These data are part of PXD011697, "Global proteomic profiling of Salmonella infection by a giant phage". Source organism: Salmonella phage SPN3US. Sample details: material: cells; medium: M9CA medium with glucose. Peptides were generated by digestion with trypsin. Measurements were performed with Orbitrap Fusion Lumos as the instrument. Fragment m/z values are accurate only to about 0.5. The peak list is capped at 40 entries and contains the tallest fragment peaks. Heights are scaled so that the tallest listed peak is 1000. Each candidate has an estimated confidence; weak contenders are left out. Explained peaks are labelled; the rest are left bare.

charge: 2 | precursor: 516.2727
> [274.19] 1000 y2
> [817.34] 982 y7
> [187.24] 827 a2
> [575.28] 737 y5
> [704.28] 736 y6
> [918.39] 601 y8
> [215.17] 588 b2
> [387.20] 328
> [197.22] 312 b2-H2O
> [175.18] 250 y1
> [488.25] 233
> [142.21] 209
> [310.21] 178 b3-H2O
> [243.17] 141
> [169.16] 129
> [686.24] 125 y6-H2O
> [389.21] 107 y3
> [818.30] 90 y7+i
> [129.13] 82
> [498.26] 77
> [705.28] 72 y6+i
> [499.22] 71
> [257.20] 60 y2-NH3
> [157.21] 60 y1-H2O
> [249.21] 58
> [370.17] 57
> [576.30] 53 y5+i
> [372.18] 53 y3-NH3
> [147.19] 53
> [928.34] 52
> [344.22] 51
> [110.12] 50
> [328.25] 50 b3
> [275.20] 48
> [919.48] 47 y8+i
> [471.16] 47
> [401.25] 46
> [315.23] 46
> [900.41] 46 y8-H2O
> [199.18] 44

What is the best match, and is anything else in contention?
#1 ITLEGEDVR (prob. 99%)

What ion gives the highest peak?
m/z 274.19 corresponds to y2, i.e. the last 2 residues (VR), charge 1+.

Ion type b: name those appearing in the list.
b2 and b3.